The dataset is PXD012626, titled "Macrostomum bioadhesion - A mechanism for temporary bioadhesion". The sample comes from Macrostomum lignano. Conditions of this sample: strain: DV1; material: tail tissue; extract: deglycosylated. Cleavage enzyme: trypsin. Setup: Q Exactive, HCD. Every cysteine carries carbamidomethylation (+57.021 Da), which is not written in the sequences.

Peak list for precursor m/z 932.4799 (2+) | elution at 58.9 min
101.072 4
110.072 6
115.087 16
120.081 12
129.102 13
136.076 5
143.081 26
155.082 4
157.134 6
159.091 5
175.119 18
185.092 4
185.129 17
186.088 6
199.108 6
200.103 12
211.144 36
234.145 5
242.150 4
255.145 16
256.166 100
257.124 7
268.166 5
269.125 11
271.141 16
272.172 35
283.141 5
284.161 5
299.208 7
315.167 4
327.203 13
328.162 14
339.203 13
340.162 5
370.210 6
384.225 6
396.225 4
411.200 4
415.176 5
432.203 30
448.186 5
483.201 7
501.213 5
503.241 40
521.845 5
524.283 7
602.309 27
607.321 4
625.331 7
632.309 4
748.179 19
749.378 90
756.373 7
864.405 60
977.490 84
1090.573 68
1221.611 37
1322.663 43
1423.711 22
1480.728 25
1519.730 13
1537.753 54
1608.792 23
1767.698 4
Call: AALAGGTTMIIDFVACPR
Conf.: high, 99%
Modified residues: only the fixed ones | Monoisotopic mass: 1862.9383 Da | Error: +3.7 ppm | Cleavages seen: 16 of 17 | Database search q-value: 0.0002 | Precursor neutral mass: 1862.945 Da | Residues whose order the peaks leave open: none
Assigned peaks:
175.119 → y1
272.172 → y2
432.203 → y3
503.241 → y4
602.309 → y5
749.378 → y6
864.405 → y7
977.490 → y8
1090.573 → y9
1221.611 → y10
1322.663 → y11
1423.711 → y12
1480.728 → y13
1537.753 → y14
1608.792 → y15
143.081 → b2
256.166 → b3
327.203 → b4
384.225 → b5
255.145 → y2-NH3
415.176 → y3-NH3
1519.730 → y14-H2O
524.283 → b7-H2O
625.331 → b8-H2O
756.373 → b9-H2O
115.087 → a2
299.208 → a4
157.134 → internal AL-CO
185.129 → internal AL
186.088 → internal AGG
242.150 → internal LAG
120.081 → imm(F)